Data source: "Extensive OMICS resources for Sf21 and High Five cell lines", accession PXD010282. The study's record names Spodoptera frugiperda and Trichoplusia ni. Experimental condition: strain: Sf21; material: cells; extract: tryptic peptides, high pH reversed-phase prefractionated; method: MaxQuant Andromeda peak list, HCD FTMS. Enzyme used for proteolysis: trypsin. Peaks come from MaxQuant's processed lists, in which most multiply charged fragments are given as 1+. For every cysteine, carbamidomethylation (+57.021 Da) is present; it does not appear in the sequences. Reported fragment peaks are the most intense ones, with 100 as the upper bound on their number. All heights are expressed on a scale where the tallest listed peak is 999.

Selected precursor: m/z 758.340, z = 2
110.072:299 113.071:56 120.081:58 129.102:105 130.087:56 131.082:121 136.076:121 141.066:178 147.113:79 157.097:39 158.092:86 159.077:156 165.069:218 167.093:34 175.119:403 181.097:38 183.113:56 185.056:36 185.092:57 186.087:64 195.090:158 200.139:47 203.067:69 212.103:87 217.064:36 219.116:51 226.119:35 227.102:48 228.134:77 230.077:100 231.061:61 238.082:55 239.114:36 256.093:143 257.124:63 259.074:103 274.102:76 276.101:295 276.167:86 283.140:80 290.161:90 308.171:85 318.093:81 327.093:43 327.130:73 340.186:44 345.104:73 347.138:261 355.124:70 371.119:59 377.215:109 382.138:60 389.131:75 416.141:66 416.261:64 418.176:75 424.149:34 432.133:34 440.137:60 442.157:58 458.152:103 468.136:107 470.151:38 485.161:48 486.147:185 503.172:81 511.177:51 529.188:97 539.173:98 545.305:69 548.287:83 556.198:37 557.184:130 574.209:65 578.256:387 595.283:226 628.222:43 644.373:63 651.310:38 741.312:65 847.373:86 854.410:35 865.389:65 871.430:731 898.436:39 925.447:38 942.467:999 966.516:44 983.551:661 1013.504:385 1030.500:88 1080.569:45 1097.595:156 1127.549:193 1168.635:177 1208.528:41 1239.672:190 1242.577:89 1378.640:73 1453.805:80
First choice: ASDDNAALYW[Dioxidation]TTR
Certainty: very likely
Calculated monoisotopic mass: 1514.6638 Da; Bond coverage: 10 of 12; Observed mass: 1514.665 Da
Annotated peaks:
| m/z | ion |
|---|---|
| 175.119 | y1 |
| 276.167 | y2 |
| 377.215 | y3 |
| 595.283 | y4 |
| 871.430 | y6 |
| 942.467 | y7 |
| 1013.504 | y8 |
| 1127.549 | y9 |
| 1242.577 | y10 |
| 159.077 | b2 |
| 274.102 | b3 |
| 389.131 | b4 |
| 503.172 | b5 |
| 574.209 | b6 |
| 158.092 | y1-NH3 |
| 578.256 | y4-NH3 |
| 854.410 | y6-NH3 |
| 925.447 | y7-NH3 |
| 141.066 | b2-H2O |
| 256.093 | b3-H2O |
| 371.119 | b4-H2O |
| 485.161 | b5-H2O |
| 486.147 | b5-NH3 |
| 556.198 | b6-H2O |
| 557.184 | b6-NH3 |
| 628.222 | b7-NH3 |
| 741.312 | b8-NH3 |
| 131.082 | a2 |
| 185.056 | internal SD-H2O |
| 186.087 | internal NA |
| 203.067 | internal SD |
| 230.077 | internal DN |
| 231.061 | internal DD |
| 257.124 | internal NAA |
| 318.093 | internal SDD |
| 345.104 | internal DDN |
| 382.138 | internal YW[Dioxidation] |
| 416.141 | internal DDNA |
| 432.133 | internal SDDN |
| 136.076 | immonium Y |